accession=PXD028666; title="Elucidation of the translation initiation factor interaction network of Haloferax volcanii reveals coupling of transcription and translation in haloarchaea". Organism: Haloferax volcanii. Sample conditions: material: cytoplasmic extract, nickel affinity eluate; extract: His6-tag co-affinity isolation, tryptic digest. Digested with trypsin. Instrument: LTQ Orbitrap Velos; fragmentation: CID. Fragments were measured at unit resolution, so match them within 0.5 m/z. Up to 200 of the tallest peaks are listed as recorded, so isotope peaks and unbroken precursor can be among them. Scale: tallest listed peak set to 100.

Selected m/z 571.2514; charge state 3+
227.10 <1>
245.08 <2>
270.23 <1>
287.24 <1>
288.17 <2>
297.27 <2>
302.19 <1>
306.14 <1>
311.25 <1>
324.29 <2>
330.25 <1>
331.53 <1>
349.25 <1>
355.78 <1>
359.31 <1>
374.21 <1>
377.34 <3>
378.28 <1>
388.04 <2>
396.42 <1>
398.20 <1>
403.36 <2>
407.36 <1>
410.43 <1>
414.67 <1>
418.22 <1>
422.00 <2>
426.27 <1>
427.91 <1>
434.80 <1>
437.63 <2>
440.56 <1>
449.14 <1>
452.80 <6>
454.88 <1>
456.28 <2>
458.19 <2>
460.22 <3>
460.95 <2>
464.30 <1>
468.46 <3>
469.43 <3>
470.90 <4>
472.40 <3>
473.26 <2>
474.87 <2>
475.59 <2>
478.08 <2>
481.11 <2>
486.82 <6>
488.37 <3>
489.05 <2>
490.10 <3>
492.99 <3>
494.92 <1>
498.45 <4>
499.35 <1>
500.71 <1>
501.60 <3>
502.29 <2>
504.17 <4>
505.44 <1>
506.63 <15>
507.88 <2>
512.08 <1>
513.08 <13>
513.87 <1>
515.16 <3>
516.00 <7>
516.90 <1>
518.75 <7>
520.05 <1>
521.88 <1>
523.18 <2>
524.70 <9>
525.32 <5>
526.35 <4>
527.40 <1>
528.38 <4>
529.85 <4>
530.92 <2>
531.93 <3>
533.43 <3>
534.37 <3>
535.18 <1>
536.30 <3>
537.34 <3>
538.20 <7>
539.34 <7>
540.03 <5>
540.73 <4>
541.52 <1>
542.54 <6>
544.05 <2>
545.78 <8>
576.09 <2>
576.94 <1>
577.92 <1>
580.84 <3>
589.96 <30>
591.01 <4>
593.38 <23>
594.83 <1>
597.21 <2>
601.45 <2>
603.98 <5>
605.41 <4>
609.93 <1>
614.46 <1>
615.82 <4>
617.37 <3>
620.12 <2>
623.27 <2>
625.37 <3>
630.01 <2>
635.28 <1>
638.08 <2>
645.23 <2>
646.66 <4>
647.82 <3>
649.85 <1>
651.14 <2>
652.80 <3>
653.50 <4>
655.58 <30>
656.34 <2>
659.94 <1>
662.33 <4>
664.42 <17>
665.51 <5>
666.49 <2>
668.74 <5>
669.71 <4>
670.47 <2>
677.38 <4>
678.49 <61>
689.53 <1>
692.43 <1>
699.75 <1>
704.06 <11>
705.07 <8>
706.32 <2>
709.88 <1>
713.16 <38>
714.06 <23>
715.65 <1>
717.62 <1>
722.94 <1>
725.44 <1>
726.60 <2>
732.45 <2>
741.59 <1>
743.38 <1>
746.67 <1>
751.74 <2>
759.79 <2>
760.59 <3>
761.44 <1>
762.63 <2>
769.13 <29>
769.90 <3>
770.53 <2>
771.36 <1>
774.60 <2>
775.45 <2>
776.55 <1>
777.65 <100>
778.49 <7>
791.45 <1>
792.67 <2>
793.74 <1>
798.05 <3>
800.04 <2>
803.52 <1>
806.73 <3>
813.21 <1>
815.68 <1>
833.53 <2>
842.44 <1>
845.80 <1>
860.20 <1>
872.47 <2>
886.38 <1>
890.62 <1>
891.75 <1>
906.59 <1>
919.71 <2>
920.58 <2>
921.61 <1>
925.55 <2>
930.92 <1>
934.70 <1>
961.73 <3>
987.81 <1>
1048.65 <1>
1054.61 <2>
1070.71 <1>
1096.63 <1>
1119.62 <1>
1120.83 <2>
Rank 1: SAEDMTREQASEAMR
Chance of being right: 99%
Molecular formula: C65H110N22O28S2 | Theoretical neutral mass: 1710.7301 Da | Precursor mass error: +1.3 ppm | Matched intensity: 33% | Bond coverage: 8 of 14 | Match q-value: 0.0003 | Order not shown by the fragments: S1-A2, T6-E8, S11-E12, A13-R15
Annotated peaks:
y13++	777.65
y12++	713.16
y11++	655.58
y10++	589.96
y5+	593.38
y6+	664.42
b13++ or y12-H2O++	704.06
b9++	524.70
y6+ isotope	665.51
y3+	377.34
b8+	920.58
b4+	403.36
b8+ isotope	921.61